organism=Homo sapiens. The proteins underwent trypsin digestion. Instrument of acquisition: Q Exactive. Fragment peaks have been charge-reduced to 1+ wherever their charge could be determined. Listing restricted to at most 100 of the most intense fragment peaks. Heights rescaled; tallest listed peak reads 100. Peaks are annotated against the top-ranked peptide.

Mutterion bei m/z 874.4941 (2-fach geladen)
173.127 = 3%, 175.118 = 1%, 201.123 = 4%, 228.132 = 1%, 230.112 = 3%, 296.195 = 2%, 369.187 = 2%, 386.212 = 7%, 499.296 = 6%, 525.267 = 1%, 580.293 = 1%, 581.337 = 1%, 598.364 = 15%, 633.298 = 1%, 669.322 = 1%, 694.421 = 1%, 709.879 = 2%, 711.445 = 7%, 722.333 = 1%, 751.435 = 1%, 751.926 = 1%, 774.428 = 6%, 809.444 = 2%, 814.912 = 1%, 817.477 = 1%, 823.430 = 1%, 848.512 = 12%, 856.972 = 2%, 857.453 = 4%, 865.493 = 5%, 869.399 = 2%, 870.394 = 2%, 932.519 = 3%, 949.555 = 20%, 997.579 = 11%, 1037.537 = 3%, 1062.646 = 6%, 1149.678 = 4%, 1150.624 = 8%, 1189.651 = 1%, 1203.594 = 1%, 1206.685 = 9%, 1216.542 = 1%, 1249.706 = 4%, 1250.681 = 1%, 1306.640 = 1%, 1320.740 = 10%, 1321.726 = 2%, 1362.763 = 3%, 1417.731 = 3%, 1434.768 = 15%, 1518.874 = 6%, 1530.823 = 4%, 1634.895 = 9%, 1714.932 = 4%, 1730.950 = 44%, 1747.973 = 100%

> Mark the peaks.
| m/z | ion |
|---|---|
| 230.11 | y(2) |
| 386.21 | y(3) |
| 499.30 | y(4) |
| 598.36 | y(5) |
| 711.45 | y(6) |
| 848.51 | y(7) |
| 949.56 | y(8) |
| 1062.65 | y(9) |
| 1149.68 | y(10) |
| 1206.69 | y(11) |
| 1320.74 | y(12) |
| 1434.77 | y(13) |
| 774.43 | y(14) 2+ |
| 1634.90 | y(15) |
| 201.12 | b(2) |
| 1037.54 | b(10) |
| 1150.62 | b(11) |
| 1249.71 | b(12) |
| 1362.76 | b(13) |
| 1518.87 | b(14) |
| 369.19 | y(3)-NH3 |
| 581.34 | y(5)-NH3 |
| 694.42 | y(6)-NH3 |
| 932.52 | y(8)-NH3 |
| 1189.65 | y(11)-NH3 |
| 1417.73 | y(13)-NH3 |
| 1530.82 | y(14)-NH3 |
| 809.44 | y(15)-NH3 2+ |
| 296.20 | b(3)-H2O |
| 525.27 | b(5)-NH3 |
| 669.32 | b(7)-NH3 |
| 751.44 | b(14)-NH3 2+ |
| 173.13 | a(2) |
| 865.49 | p-H2O 2+ |
| 1747.97 | p |
| 228.13 | int. LN |

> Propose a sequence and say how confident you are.
LSLNNGSITHLVIRPN [0.99]

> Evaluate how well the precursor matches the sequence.
Referenced to the computed m/z of 874.4943, the error is -0.2 ppm.

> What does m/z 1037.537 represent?
m/z 1037.537 is labelled b(10), which refers to the first 10 residues (LSLNNGSITH), charge 1+.

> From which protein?
Serine/threonine-protein phosphatase PGAM5, mitochondrial (PGAM5, Q96HS1), residues 252 to 267.

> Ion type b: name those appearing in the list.
b2, b10, b11, b12, b13 and b14.